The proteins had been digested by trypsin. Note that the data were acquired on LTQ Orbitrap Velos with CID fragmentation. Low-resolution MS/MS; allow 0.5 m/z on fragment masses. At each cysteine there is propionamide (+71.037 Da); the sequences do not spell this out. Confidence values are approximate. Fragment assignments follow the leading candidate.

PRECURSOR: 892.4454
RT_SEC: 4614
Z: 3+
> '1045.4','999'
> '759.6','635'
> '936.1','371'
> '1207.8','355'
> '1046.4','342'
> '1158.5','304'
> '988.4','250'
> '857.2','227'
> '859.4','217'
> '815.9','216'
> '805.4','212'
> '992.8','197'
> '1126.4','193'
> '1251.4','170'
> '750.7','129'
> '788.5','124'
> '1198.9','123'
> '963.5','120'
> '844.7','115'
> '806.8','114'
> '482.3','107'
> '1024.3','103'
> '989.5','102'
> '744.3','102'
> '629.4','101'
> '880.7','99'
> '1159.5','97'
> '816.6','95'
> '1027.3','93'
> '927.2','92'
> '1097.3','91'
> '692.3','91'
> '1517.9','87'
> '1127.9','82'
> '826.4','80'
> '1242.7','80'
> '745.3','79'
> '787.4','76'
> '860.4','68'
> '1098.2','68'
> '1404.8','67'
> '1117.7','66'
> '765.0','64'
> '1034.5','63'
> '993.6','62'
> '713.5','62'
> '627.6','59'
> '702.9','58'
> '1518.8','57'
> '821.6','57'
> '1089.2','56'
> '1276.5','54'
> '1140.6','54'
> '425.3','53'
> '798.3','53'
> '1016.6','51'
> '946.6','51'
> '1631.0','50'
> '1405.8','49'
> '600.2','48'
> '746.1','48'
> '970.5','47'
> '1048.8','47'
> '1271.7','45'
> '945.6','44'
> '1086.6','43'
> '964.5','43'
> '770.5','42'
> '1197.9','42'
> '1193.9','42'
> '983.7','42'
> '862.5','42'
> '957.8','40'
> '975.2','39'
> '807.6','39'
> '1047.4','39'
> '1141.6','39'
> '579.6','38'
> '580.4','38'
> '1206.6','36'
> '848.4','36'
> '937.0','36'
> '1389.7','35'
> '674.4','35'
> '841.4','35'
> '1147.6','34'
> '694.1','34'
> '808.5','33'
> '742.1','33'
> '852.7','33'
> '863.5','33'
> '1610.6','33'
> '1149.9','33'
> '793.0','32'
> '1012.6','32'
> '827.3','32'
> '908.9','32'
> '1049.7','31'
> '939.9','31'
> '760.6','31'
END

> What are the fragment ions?
425.3 y3; 482.3 y4; 629.4 y5; 744.3 y6; 859.4 y7; 988.4 y8; 1045.4 y9; 1158.5 y10; 1271.7 y11; 765.0 y13++; 857.2 y15++; 936.1 y17++; 992.8 y18++; 692.3 b6; 805.4 b7; 862.5 b8; 963.5 b9; 1034.5 b10; 1147.6 b11; 1404.8 b13; 702.9 b13++; 1517.9 b14; 759.6 b14++; 1631.0 b15; 815.9 b15++; 844.7 b16++; 1024.3 b19++; 1126.4 b21++; 1207.8 b22++; 1251.4 b23++; 841.4 y7-H2O; 1027.3 y9-H2O; 674.4 b6-H2O; 787.4 b7-H2O; 788.5 b7-NH3; 1016.6 b10-H2O; 1198.9 b22-H2O++; 1097.3 y20-H2O++ or b20++; 860.4 y7 isotope; 964.5 b9 isotope; 989.5 y8 isotope; 1046.4 y9 isotope; 1159.5 y10 isotope; 1405.8 b13 isotope; 1518.8 b14 isotope

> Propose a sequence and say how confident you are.
YTLSNLIGTALEQIIGEDDFGYSR - very high

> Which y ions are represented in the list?
y3, y4, y5, y6, y7, y8, y9, y10, y11, y13, y15, y17 and y18.

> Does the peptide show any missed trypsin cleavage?
None were missed.

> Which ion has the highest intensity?
You are looking at y9 at m/z 1045.4, which corresponds to the last 9 residues (GEDDFGYSR), charge 1+.

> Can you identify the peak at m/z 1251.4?
Ion: b23++. m/z: 1251.4. Corresponds to the first 23 residues (YTLSNLIGTALEQIIGEDDFGYS), charge 2+.